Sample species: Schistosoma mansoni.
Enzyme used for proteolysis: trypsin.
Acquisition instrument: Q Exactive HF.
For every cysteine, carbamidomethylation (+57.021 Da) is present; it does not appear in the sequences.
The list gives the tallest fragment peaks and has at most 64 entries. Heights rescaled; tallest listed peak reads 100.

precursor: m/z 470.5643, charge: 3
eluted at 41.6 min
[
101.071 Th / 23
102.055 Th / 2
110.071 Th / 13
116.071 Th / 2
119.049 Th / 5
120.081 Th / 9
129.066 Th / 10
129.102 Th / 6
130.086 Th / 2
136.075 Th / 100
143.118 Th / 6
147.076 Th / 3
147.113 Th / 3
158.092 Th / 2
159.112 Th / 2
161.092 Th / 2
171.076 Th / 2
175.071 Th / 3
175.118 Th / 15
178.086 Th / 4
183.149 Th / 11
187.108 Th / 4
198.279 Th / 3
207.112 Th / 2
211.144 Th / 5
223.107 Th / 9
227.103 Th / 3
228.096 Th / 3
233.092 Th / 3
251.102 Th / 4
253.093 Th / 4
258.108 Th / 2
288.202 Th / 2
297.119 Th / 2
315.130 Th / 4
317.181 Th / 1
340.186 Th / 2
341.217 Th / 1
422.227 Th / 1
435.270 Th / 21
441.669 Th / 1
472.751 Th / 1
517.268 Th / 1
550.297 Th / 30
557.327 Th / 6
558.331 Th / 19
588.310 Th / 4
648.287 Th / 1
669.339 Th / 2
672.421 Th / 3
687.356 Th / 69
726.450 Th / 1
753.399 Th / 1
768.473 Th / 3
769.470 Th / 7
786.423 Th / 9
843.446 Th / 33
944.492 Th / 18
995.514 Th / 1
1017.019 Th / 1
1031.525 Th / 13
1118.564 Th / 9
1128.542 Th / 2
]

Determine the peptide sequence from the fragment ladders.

Converting the precursor at m/z 470.5643 (3+) to neutral mass gives 1408.671 Da.

Stepping through the y ions from the C-terminus, beginning from water plus a proton (19.018):
y1 175.118: +156.100 = R
y2 288.202: +113.084 = L/I
y3 435.270: +147.068 = F
y4 550.297: +115.027 = D
y5 687.356: +137.059 = H
y6 786.423: +99.067 = V
y7 843.446: +57.023 = G
y8 944.492: +101.046 = T
y9 1031.525: +87.033 = S
y10 1118.564: +87.039 = S
Gap between the last y ion and the whole peptide (MH+): 291.11 = a gap that fits Q + Y (order open)

Sequence with mass gaps: [291.11 Da]SSTGVHDFLR. Mass does not tell L from I, so L stands for either.

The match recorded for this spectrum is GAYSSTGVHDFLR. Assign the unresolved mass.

291.11: GAY, 291.122 by calculation
Peptide mass: 1408.674 Da (calculated).

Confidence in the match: 99%
Peak annotations: [(175.118, "y1+"), (288.202, "y2+"), (435.270, "y3+"), (550.297, "y4+"), (687.356, "y5+"), (786.423, "y6+"), (843.446, "y7+"), (422.227, "y7++"), (944.492, "y8+"), (472.751, "y8++"), (1031.525, "y9+"), (1118.564, "y10+"), (129.066, "b2+"), (158.092, "y1-NH3+"), (669.339, "y5-H2O+"), (101.071, "a2+"), (147.076, "internal-SS-CO"), (175.071, "internal-SS"), (223.107, "internal-YS-CO"), (233.092, "internal-YS-H2O"), (251.102, "internal-YS"), (253.093, "internal-HD"), (110.071, "H immonium"), (120.081, "F immonium"), (136.075, "Y immonium")]